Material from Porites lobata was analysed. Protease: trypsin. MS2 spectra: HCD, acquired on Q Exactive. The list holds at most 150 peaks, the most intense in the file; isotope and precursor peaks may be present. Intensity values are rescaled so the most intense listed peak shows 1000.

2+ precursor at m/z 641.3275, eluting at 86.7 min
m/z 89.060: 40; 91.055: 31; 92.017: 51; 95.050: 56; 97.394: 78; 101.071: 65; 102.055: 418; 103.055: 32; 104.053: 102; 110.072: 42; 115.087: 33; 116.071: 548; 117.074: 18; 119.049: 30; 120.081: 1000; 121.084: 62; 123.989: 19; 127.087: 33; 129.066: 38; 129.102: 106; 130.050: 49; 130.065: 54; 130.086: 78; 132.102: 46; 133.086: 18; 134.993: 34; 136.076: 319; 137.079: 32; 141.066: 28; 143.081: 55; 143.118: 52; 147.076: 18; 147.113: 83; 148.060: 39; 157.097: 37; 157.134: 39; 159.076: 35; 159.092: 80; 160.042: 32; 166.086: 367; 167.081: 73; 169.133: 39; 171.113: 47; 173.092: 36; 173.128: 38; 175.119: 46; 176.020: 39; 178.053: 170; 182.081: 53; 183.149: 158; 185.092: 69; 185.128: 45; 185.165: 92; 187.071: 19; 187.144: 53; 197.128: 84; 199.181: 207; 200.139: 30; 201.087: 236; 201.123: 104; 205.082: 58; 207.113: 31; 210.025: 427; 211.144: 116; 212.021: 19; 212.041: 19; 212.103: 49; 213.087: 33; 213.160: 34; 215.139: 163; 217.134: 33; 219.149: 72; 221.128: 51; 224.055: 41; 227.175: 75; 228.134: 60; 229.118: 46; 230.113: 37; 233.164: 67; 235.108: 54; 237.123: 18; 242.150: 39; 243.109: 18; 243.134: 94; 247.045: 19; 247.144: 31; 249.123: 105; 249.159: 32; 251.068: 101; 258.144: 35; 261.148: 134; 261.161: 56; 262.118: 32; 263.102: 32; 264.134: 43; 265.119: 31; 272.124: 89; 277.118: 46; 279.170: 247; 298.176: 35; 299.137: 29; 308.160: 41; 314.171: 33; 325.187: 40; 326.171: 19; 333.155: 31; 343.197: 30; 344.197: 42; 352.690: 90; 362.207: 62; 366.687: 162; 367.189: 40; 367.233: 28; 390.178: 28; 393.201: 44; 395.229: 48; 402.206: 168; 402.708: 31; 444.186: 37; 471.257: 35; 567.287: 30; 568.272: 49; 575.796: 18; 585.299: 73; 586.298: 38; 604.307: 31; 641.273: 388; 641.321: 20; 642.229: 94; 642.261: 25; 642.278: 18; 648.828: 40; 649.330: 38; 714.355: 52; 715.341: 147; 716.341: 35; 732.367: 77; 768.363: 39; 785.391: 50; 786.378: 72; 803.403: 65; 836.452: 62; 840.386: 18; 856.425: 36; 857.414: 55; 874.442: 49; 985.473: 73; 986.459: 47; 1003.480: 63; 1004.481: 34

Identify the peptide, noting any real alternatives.
QTIQNFAAEIF - 99%

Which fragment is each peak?
166.086,y1
279.170,y2
230.113,b2
343.197,b3
471.257,b4
585.299,b5
732.367,b6
803.403,b7
874.442,b8
1003.480,b9
261.161,y2-18
212.103,b2-18
213.087,b2-17
325.187,b3-18
326.171,b3-17
567.287,b5-18
568.272,b5-17
714.355,b6-18
715.341,b6-17
785.391,b7-18
786.378,b7-17
856.425,b8-18
857.414,b8-17
985.473,b9-18
986.459,b9-17
101.071,a1
272.124,AAE internal
314.171,AEI internal
333.155,NFA internal
390.178,QNF internal
102.055,imm E
120.081,imm F
121.084,imm F isotope
586.298,b5 isotope
716.341,b6-17 isotope
1004.481,b9 isotope